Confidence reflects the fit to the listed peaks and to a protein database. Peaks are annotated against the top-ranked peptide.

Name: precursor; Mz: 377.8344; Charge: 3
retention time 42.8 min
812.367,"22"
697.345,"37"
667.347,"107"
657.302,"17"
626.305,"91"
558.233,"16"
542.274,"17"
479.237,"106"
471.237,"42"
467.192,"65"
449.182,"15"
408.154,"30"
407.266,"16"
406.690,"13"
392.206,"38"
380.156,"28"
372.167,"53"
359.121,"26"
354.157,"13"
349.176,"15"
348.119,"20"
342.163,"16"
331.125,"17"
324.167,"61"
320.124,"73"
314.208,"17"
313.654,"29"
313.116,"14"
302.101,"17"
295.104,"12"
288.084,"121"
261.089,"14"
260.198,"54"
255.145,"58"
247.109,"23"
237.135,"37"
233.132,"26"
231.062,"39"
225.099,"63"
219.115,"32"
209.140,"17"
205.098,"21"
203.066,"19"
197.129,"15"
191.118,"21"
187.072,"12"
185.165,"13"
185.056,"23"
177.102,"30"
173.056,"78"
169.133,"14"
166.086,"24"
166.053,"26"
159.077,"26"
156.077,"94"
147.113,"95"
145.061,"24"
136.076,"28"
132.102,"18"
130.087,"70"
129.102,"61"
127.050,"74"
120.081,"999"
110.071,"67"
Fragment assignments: 156.077: y1 +H | 255.145: y2 +V | 392.206: y3 +H | 479.237: y4 +S | 626.305: y5 +F | 313.654: y5^2+ | 697.345: y6 +A | 349.176: y6^2+ | 812.367: y7 +D | 406.690: y7^2+ | 205.098: b2 +FG | 320.124: b3 +D | 237.135: y2-H2O | 177.102: a2 | 145.061: internal-GD-CO | 159.077: internal-DA-CO | 173.056: internal-GD | 187.072: internal-DA | 191.118: internal-AF-CO | 203.066: internal-DD-CO | 219.115: internal-AF | 225.099: internal-SH | 231.062: internal-DD | 288.084: internal-GDD | 302.101: internal-DDA | 324.167: internal-SHV | 354.157: internal-FSH-H2O | 359.121: internal-GDDA | 372.167: internal-FSH | 471.237: internal-FSHV | 110.071: immonium H | 120.081: immonium F
Possible peptides:
1) FGDDAFSHVH 99%
Error: +2.9 ppm | Intensity explained: 70% | Bonds covered: 8 of 9 | Protein match: Galectin (lgals2b, A0AB32TSX7) | Position in protein: 114-123 | Residues whose order the peaks leave open: F1-G2

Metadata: Material from Danio rerio was analysed. Sample conditions: material: gut; genotype: wild type. The digestion used trypsin. MS/MS on Orbitrap Exploris 480, fragmentation by HCD.